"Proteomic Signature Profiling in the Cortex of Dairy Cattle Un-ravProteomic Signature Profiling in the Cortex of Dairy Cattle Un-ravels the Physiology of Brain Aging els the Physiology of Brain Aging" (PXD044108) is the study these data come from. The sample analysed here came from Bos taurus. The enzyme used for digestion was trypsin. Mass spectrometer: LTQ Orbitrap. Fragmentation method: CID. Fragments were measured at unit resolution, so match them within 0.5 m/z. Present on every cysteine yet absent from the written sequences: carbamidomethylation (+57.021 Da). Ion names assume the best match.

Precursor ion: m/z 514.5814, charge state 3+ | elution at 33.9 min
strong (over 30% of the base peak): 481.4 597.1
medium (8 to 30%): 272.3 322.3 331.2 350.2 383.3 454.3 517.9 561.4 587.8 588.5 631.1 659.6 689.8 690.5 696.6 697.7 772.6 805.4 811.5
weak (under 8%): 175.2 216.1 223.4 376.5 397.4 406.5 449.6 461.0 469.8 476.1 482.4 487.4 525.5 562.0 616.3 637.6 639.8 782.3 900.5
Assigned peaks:
175.2	y1+
322.3	a2+
350.2	b2+
383.3	y3+
449.6	y8++
454.3	y4+
517.9	y9++
525.5	y5+
561.4	y10++
587.8	y11-H2O++
597.1	y11++
689.8	y12++
Proposed sequence: YWASHDKEAAAHR 99%
Modified residues: none | Chemical formula: C68H96N22O20 | Theoretical neutral mass: 1540.7171 Da | Backbone bonds with an ion: 9 of 12 | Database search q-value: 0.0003 | From protein: Contactin-1 (CNTN1, Q28106) | Residues: 844-856 | Precursor neutral mass: 1540.722 Da | Order not fixed by the main ion series: D6-E8, A11-H12